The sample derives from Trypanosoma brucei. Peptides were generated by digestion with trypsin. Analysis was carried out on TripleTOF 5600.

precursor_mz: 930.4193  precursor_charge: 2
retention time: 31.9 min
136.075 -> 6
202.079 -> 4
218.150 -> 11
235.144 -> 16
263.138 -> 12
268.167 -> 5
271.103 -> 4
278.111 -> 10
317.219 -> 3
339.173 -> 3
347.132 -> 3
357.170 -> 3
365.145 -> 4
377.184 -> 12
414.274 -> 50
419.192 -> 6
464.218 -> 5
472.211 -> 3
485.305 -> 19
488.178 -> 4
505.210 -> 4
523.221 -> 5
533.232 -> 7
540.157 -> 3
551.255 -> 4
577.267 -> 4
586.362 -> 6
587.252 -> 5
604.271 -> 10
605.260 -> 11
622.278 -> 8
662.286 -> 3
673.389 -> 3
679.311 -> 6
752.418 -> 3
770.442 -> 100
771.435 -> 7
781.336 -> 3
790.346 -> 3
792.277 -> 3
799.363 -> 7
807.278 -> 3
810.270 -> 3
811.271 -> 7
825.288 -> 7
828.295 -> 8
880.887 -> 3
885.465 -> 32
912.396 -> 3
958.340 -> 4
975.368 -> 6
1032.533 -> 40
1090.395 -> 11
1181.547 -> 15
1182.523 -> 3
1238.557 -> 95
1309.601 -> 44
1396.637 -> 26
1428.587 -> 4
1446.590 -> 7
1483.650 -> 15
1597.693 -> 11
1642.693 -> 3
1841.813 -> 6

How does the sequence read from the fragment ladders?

Taking the precursor at m/z 930.4193 with its charge of 2+, we get a neutral mass of 1858.824 Da.

y ladder (C-terminus first), start = water + proton (19.018):
y2 218.150: +199.132 = perhaps A + K (order unknown)
y3 317.219: +99.069 = V
y4 414.274: +97.055 = P
y5 485.305: +71.031 = A
y6 586.362: +101.057 = T
y7 673.389: +87.027 = S
y8 770.442: +97.053 = P
y9 885.465: +115.023 = D
y10 1032.533: +147.068 = F
y11 1181.547: +149.014 = C(+45.99)
y12 1238.557: +57.010 = G
y13 1309.601: +71.044 = A
y14 1396.637: +87.036 = S
y15 1483.650: +87.013 = S
y16 1597.693: +114.043 = N
Step from the last y ion to MH+: 262.14 = perhaps V + Y (order unknown)

b ladder, read from the N-terminal end, beginning with a proton (1.007):
b2 263.138: +262.131 = perhaps V + Y (order unknown)
b3 377.184: +114.046 = N
b4 464.218: +87.034 = S
b5 551.255: +87.037 = S
b6 622.278: +71.023 = A
b7 679.311: +57.033 = G
b8 828.295: +148.984 = C(+45.99)
b9 975.368: +147.073 = F
b10 1090.395: +115.027 = D
b 1642.693: +552.298 = an unread stretch
What remains between the final b ion and the whole peptide (MH+, less water)? 199.13 = perhaps A + K (order unknown)

Sequence with mass gaps: <gap 262.131>NSSAGC(+45.99)FDPSTAPV<gap 199.132>.

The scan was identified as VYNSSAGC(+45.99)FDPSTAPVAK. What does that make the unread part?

Gap 262.131 -> VY (262.132)
Gap 199.132 -> AK (199.132)
Peptide mass: 1858.823 Da (calculated).

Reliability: 0.99
Annotated peaks: 136.075 = Y immonium | 202.079 = int NS | 218.150 = y2 | 235.144 = a2 | 263.138 = b2 | 268.167 = int APV | 278.111 = int YN | 317.219 = y3 | 347.132 = int YNS-H2O | 365.145 = int YNS | 377.184 = b3 | 414.274 = y4 | 464.218 = b4 | 485.305 = y5 | 533.232 = b5-H2O | 551.255 = b5 | 586.362 = y6 | 604.271 = b6-H2O | 605.260 = b6-NH3 | 622.278 = b6 | 662.286 = b7-NH3 | 673.389 = y7 | 679.311 = b7 | 752.418 = y8-H2O | 770.442 = y8 | 771.435 = y8 isotope | 790.346 = y16-H2O++ | 799.363 = y16++ | 810.270 = b8-H2O | 811.271 = b8-NH3 | 828.295 = b8 | 880.887 = y17++ | 885.465 = y9 | 958.340 = b9-NH3 | 975.368 = b9 | 1032.533 = y10 | 1090.395 = b10 | 1181.547 = y11 | 1238.557 = y12 | 1309.601 = y13 | 1396.637 = y14 | 1428.587 = b14-H2O | 1446.590 = b14 | 1483.650 = y15 | 1597.693 = y16 | 1642.693 = b16